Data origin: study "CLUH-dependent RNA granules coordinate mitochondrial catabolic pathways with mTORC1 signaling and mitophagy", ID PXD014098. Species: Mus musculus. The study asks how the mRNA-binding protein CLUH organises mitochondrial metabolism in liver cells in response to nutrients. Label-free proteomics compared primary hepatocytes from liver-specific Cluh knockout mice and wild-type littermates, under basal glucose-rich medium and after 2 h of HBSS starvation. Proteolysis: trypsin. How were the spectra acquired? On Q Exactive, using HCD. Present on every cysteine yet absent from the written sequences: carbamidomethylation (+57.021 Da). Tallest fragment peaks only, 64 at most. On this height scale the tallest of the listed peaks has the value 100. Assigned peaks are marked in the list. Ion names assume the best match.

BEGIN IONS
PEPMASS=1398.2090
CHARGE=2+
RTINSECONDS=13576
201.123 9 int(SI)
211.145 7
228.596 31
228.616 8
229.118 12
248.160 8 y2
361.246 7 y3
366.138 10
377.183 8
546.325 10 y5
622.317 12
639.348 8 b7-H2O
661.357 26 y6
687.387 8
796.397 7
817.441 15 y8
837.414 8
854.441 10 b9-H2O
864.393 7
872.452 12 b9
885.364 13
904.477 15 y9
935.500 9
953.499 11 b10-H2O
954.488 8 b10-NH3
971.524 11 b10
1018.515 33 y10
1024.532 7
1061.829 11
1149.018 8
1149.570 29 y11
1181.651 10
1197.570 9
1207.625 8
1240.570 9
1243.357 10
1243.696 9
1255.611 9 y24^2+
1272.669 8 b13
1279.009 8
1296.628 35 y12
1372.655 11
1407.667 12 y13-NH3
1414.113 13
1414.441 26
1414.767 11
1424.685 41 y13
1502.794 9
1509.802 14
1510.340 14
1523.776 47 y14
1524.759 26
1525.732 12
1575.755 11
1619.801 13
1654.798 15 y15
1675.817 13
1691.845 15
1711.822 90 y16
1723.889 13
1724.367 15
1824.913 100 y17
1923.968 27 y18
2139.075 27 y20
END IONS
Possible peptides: {"SVVNGSINTVLGMVQFMNSGVDNAITK": "high, 99%"}
Elemental formula: C119H199N33O40S2 | Precursor mass error: +1.5 ppm | Protein: Perilipin-2 (Plin2, P43883) | Protein's organism: Mus musculus | Precursor neutral mass: 2794.403 Da | Order not fixed by the main ion series: S1-V3, N4-I7, N8-T9, G20-V21, N23-A24, T26-K27